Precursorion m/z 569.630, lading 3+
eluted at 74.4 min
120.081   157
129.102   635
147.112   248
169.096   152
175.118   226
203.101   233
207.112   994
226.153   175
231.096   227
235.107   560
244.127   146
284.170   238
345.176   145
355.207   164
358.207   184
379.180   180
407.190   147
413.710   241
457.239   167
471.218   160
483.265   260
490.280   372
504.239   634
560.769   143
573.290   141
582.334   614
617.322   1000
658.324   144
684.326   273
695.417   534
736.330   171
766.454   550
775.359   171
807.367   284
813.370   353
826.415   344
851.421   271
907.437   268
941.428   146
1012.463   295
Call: KPSQDQEQALVQAHK
How sure: 0.99
PTMs: none
Elemental formula: C72H119N23O25
Monoisotopic mass: 1705.8747 Da
Explained intensity: 39%
Peptide ends: one end was not made by the enzyme
Order taken from the database: K1-P2, S3-Q6
Peak identities:
y1-H2O 129.10
y1 147.11
b2 226.15
y2 284.17
y3 355.21
b7^2 407.19
b8^2 471.22
y4 483.27
y5 582.33
b6 684.33
y6 695.42
y7 766.45
b7 813.37
b8 941.43
b9 1012.46

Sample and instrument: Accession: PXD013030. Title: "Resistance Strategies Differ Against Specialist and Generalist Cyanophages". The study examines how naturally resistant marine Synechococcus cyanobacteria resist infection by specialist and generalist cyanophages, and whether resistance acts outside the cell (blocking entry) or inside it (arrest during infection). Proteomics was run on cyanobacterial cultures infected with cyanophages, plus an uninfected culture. Recorded for this sample: organism: Synechococcus; treatment: cyanophage infection. The digest was prepared with trypsin. Spectra from Q Exactive, fragmentation method HCD.